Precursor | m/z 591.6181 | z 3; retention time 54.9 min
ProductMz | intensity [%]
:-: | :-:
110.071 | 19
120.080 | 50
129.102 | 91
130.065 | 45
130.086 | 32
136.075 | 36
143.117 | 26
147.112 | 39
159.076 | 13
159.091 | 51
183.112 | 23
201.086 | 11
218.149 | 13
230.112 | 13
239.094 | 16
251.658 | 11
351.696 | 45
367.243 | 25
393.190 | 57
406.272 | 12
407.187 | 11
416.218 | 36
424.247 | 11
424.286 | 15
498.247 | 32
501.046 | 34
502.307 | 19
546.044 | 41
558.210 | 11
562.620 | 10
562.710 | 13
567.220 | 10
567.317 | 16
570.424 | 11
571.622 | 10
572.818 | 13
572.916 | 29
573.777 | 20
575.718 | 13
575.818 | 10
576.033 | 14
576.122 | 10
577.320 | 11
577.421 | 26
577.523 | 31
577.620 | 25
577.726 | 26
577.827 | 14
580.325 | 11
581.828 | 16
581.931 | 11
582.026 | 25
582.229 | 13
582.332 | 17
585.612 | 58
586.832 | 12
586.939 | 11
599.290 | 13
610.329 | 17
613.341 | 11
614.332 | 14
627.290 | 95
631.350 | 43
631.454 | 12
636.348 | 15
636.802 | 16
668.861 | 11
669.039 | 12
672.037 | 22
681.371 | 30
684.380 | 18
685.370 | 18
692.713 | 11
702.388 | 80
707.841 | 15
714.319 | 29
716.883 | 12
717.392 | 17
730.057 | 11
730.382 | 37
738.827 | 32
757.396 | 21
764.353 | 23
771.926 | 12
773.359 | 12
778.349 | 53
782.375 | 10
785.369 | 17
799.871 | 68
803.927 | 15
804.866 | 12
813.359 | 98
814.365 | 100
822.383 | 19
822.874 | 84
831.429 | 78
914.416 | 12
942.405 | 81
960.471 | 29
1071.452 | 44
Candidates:
1. (pyro)-QVMREWEEAERQAK (firm, 99%)
Modified residues: cyclisation to pyroglutamate on the N-terminus
Elemental formula: C75H117N23O25S
Calculated monoisotopic mass: 1771.8312 Da
Bonds covered: 10 of 13
Protein's organism: Homo sapiens
Measured neutral mass: 1771.832 Da
Order taken from the database: Q1-R4
What each peak is: y1-H2O (129.102) | y1-NH3 (130.086) | y1 (147.112) | W immonium (159.091) | a2 (183.112) | internal EA (201.086) | y2 (218.149) | y4 2+ (251.658) | y6 2+ (351.696) | b6 2+ (407.187) | y7 2+ (416.218) | b4 (498.247) | y4 (502.307) | y9 2+ (573.777) | prec-H2O 3+ (585.612) | a5 (599.290) | y5-H2O (613.341) | b5 (627.290) | y5 (631.350) | y6-H2O (684.380) | y6 (702.388) | y11-NH3 2+ (707.841) | b11 2+ (714.319) | y12-NH3 2+ (773.359) | b12 2+ (778.349) | b13-H2O 2+ (804.866) | y7 (831.429) | a7 (914.416) | b7 (942.405) | y8 (960.471) | b8 (1071.452)

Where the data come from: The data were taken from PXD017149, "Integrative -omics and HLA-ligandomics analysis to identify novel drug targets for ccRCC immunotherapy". Sampled organism(s): Homo sapiens. Protease treatment was omitted before the peptides were measured. Run on LTQ Orbitrap, fragmented with HCD.